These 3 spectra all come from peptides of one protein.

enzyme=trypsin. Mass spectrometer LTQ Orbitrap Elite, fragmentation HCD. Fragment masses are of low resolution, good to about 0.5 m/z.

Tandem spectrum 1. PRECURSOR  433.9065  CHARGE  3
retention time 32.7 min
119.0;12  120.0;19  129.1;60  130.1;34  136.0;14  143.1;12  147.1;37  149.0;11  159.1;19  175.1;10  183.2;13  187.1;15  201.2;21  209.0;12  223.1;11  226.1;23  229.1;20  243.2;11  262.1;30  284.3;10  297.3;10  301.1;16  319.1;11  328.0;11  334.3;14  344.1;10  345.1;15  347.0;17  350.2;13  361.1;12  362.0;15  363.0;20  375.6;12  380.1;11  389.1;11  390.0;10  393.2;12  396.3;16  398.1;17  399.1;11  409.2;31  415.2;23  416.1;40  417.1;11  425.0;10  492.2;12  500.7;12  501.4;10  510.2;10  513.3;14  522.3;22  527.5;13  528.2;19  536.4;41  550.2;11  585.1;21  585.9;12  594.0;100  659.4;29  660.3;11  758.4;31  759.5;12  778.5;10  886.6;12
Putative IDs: {"IDANKVHIFDK": "99%"}
What each peak is: 120.0: imm. F; 129.1: y1-H2O; 147.1: y1; 201.2: a2; 229.1: b2; 262.1: y2; 409.2: y3; 500.7: y8++; 522.3: y4; 536.4: y9++; 594.0: y10++; 659.4: y5; 660.3: y5 iso1; 758.4: y6; 759.5: y6 iso1; 778.5: b7; 886.6: y7

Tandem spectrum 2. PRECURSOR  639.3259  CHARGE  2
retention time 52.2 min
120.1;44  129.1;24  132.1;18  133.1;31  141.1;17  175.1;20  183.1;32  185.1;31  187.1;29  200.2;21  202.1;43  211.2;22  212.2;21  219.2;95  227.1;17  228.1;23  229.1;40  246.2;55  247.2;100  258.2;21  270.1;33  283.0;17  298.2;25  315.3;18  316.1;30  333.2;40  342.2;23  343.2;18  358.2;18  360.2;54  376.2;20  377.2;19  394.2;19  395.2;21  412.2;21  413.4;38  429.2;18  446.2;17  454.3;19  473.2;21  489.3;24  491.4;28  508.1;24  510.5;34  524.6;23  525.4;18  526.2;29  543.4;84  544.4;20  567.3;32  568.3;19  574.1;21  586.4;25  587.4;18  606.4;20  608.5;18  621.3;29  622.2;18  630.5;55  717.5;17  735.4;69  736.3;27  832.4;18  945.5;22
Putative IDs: {"VFLMDEPLSNL": "99%"}
What each peak is: 120.1: imm. F; 132.1: y1; 219.2: a2; 228.1: y2-H2O; 246.2: y2; 247.2: b2; 333.2: y3; 360.2: b3; 446.2: y4; 473.2: b4-H2O; 491.4: b4; 543.4: y5; 544.4: y5 iso1; 606.4: b5; 630.5: p-H2O++; 735.4: b6; 736.3: b6 iso1; 832.4: b7; 945.5: b8

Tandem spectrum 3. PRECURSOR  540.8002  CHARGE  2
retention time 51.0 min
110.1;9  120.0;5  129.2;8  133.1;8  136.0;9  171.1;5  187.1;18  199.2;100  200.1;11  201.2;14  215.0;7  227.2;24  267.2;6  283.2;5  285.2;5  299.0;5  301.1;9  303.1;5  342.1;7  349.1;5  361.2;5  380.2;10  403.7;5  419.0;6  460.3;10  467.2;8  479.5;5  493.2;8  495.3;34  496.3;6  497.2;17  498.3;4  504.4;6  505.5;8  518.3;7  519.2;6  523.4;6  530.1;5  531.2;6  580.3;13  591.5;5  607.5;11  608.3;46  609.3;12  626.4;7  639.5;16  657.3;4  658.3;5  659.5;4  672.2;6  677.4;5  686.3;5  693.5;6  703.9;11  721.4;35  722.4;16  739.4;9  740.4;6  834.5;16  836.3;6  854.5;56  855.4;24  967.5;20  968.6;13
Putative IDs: {"ILDIEHLLD": "99%"}
What each peak is: 110.1: imm. H; 199.2: a2; 227.2: b2; 497.2: y4; 498.3: y4 iso1; 608.3: y5-H2O; 609.3: y5-H2O iso1; 626.4: y5; 721.4: b6; 722.4: b6 iso1; 739.4: y6; 834.5: b7; 854.5: y7; 855.4: y7 iso1; 967.5: y8; 968.6: y8 iso1

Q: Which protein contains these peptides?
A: ABC transporter related (Ccel_2909, B8I8A3, Ruminiclostridium cellulolyticum).

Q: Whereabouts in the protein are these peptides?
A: ILDIEHLLD (121-129), VFLMDEPLSNL (155-165), IDANKVHIFDK (354-364).

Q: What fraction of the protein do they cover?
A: Coverage = 31/372 residues = 8%.